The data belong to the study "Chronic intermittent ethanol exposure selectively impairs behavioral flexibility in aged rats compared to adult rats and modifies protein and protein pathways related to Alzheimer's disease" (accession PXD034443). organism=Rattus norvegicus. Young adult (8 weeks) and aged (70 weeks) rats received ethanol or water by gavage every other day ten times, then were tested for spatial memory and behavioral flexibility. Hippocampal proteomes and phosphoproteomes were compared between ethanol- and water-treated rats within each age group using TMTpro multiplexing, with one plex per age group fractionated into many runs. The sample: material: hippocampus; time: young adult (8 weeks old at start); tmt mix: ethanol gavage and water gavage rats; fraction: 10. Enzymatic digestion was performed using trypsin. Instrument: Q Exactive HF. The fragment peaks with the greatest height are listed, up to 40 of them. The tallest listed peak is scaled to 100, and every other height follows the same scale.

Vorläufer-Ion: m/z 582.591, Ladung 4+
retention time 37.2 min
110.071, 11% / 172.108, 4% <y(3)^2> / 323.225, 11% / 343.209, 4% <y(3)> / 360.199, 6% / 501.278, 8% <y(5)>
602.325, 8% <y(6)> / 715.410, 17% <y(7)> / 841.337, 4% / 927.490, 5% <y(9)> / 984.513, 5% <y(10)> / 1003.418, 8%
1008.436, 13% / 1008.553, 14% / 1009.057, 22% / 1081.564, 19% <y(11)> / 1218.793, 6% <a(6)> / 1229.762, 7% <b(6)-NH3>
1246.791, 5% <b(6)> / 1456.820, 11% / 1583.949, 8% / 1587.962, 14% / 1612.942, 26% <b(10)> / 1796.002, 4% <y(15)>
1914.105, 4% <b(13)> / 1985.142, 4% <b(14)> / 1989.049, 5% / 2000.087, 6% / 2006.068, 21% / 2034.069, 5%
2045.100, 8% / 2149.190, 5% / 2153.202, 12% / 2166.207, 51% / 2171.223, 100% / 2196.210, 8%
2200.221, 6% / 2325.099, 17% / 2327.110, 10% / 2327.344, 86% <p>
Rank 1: (tmtpro)-RAPGQK(tmtpro)PGPDLTSAPGR(me), probability 85%
Mods: a TMTpro tag on the N-terminus, a TMTpro tag on K6 and methylation on R17 | Monoisotopic mass: 2326.3367 Da | Backbone bonds with an ion: 9 of 16 | Protein match: Rabphilin-3A (Rph3a, P47709) | Position in protein: 207-223 | Observed mass: 2326.335 Da | Stretches of unproven order: R1-A2, P3-K6, P9-D10, P15-R17